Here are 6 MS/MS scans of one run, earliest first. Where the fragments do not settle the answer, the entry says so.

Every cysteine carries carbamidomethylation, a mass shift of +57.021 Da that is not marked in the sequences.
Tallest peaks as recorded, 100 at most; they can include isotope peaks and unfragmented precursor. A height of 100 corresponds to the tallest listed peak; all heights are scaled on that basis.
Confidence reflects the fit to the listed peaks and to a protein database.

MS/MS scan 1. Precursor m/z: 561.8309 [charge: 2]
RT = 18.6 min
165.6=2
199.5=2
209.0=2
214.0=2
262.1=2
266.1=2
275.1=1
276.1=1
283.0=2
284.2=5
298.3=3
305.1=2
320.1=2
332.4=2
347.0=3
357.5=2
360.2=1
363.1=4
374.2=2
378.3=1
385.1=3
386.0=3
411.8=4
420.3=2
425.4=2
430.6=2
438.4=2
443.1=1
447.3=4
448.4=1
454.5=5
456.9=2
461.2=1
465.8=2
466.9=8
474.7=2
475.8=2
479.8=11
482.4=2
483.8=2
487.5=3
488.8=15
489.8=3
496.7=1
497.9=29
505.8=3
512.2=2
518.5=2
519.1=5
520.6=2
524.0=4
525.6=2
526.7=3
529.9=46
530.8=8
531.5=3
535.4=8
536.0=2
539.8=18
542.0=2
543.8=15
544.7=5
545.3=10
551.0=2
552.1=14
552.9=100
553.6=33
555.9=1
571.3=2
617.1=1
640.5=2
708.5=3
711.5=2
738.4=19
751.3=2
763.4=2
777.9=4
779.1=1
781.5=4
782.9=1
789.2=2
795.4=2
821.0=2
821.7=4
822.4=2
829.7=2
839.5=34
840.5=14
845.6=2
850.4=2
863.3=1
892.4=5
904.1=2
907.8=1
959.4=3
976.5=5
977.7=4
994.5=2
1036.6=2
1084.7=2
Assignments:
mz,ion
284.2,y2
385.1,y3
479.8,b9-H2O²⁺
488.8,b9²⁺
535.4,b5-NH3
552.9,precursor-H2O²⁺
738.4,b7
763.4,y7-H2O
781.5,y7
839.5,b8
840.5,b8+i
892.4,y8-NH3
976.5,b9
Call: GRQPLSVTHK
Probability: 85%
PTMs: none; Molecular formula: C48H83N17O14; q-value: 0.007; Precursor neutral mass: 1121.647 Da; Stretches of unproven order: G1-Q3, P4-V7

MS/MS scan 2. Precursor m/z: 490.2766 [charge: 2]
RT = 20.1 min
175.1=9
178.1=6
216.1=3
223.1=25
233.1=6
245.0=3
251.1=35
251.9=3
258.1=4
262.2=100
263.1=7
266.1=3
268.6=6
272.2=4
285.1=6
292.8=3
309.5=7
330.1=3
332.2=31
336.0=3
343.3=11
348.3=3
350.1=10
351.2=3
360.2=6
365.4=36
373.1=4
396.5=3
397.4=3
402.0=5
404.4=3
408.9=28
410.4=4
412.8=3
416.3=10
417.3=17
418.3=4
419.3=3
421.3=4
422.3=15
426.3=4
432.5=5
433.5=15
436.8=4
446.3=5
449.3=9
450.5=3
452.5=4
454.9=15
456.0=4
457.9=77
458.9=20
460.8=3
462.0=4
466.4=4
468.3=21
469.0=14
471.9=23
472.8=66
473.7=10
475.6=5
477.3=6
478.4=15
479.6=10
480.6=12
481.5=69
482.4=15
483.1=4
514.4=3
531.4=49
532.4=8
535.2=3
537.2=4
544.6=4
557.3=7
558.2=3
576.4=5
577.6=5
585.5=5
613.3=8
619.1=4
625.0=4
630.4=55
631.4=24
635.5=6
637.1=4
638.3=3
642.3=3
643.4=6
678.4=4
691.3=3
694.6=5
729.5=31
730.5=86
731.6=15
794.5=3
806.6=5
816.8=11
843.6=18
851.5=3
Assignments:
mz,ion
175.1,y1
223.1,a2
233.1,b2-H2O
251.1,b2
332.2,b3-H2O
343.3,y3-NH3
350.1,b3
351.2,b3+i
360.2,y3
365.4,y7²⁺
408.9,y8²⁺
417.3,y4
418.3,y4+i
449.3,b4
450.5,b4+i
481.5,precursor-H2O²⁺
531.4,y5
532.4,y5+i
613.3,y6-NH3
630.4,y6
631.4,y6+i
729.5,y7
Call: YSVVNGGKR
Probability: 98%
PTMs: none; Molecular formula: C42H70N14O13; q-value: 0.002; Precursor neutral mass: 978.539 Da; Stretches of unproven order: G7-K8

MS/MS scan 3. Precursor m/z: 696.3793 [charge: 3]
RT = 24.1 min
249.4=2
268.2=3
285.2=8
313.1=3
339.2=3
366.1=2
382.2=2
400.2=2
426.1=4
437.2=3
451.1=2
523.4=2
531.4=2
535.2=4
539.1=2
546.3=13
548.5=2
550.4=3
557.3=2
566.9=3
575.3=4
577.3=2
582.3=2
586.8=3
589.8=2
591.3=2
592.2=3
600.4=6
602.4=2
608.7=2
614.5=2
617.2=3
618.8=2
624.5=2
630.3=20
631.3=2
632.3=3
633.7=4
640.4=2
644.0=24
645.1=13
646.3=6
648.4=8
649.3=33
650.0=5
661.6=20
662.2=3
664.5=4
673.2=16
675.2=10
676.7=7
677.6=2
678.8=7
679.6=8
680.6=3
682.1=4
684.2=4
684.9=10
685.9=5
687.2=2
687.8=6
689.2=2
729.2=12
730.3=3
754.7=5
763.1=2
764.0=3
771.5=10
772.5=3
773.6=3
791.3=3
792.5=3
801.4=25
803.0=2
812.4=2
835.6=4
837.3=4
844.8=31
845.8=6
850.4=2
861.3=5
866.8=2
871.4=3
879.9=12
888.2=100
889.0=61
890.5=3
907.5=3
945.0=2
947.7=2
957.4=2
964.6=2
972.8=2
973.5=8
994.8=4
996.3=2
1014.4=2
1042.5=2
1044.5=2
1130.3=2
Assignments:
mz,ion
285.2,a4
313.1,b4
546.3,y5
630.3,y18³⁺
729.2,y13²⁺
771.5,b16²⁺
773.6,y7
801.4,y15²⁺
844.8,y16²⁺
888.2,y17²⁺
Call: AAGISSGSSRPNTQKVGTVNR
Probability: 98%
PTMs: none; Molecular formula: C84H147N31O31; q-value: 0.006; Precursor neutral mass: 2086.116 Da; Stretches of unproven order: A1-G3, G7-S8, S9-Q14, K15-V16, G17-R21

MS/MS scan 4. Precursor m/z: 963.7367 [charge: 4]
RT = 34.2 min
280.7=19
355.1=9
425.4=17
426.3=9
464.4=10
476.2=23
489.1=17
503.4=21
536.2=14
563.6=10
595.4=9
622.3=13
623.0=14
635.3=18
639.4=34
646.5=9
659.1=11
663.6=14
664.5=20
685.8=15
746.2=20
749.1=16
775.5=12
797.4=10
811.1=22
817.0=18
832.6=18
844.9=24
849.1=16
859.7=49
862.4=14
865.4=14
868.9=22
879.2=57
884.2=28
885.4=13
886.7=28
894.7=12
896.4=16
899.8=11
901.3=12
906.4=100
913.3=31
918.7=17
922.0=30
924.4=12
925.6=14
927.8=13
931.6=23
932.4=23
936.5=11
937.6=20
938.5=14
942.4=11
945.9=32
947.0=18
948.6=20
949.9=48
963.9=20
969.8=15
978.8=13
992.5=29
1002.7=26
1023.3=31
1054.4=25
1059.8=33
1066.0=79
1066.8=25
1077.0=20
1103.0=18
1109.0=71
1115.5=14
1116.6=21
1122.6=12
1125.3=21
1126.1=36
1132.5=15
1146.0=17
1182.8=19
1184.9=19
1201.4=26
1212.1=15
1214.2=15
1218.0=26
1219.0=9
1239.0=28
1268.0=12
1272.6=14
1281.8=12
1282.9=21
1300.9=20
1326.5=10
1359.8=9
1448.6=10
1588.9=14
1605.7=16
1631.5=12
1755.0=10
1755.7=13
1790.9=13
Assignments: none made
Call: not identified
Precursor neutral mass: 3850.918 Da

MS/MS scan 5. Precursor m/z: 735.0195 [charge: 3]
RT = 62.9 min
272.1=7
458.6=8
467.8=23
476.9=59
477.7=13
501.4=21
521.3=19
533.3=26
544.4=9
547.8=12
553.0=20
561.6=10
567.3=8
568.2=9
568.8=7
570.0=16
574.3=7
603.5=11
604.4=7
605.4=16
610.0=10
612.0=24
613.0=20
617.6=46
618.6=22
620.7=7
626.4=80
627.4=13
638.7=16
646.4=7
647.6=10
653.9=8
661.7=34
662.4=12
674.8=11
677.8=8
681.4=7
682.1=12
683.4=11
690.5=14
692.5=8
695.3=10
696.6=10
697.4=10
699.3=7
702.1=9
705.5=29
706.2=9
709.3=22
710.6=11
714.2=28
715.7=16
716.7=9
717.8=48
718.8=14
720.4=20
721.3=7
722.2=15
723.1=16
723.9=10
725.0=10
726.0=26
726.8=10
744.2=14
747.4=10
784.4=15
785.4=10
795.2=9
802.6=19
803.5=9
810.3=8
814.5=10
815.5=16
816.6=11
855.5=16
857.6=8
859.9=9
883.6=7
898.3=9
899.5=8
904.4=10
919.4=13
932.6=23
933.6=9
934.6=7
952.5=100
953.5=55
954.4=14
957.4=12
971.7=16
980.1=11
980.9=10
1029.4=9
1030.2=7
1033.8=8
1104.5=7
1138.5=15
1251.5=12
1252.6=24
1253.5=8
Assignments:
mz,ion
476.9,y8²⁺
533.3,y9²⁺
568.2,y4
568.8,y10²⁺
570.0,b9²⁺
617.6,b10-H2O²⁺ or b10-NH3²⁺
626.4,b10²⁺
661.7,y11²⁺
674.8,b11²⁺
697.4,y5
705.5,y12²⁺
710.6,b12²⁺
784.4,y6
855.5,y7
952.5,y8
953.5,y8+i
971.7,y16²⁺
1138.5,b9
1251.5,b10
Call: FNFDNRSWALPASETEYR
Probability: 98%
PTMs: none; Molecular formula: C99H139N27O31; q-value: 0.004; Precursor neutral mass: 2202.037 Da; Stretches of unproven order: F1-N2, F3-R6, T15-R18

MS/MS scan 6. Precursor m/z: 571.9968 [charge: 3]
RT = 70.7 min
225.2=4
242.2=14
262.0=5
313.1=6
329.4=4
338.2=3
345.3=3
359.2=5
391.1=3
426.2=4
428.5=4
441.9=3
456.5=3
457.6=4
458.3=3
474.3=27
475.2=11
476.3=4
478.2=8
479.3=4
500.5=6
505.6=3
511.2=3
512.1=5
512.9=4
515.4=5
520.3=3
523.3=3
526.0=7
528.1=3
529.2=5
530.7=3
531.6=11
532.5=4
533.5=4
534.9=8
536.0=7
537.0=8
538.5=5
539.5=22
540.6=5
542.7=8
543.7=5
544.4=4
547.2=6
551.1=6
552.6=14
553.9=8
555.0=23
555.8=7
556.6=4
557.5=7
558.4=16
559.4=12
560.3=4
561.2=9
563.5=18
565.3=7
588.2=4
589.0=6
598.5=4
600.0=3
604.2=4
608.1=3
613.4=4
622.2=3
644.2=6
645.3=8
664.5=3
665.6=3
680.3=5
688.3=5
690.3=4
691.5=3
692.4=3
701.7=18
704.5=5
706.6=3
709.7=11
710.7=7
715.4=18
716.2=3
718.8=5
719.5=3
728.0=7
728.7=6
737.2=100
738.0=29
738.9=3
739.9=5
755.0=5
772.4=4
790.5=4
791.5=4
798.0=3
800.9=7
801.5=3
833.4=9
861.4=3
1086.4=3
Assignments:
mz,ion
242.2,b2
313.1,b3
391.1,y3
539.5,b5
540.6,b5+i
561.2,y5
645.3,y11²⁺
690.3,y6
701.7,y12²⁺
737.2,y13²⁺
Call: IQALIDTLREAVESR
Probability: 98%
PTMs: none; Molecular formula: C73H128N22O25; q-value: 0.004; Precursor neutral mass: 1712.969 Da; Stretches of unproven order: I1-Q2, D6-R9, A11-V12, E13-R15

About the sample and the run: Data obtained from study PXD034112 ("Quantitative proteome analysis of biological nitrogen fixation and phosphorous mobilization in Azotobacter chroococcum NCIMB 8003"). Label-free quantitative proteomics of the free-living diazotroph Azotobacter chroococcum grown under nitrogen-fixing (diazotrophic) and/or phosphorus-mobilizing conditions. Cells were sampled at matched growth and consumption rates to compare proteome changes between conditions. The dataset was later reanalysed to test how statistical methods affect functional enrichment. Recorded for this sample: organism: Azotobacter chroococcum; strain: NCIMB 8003; material: cells. Peptides were generated by digestion with trypsin. Acquisition details: instrument Orbitrap Fusion, fragmentation CID. MS2 resolution: low (0.5 m/z tolerance).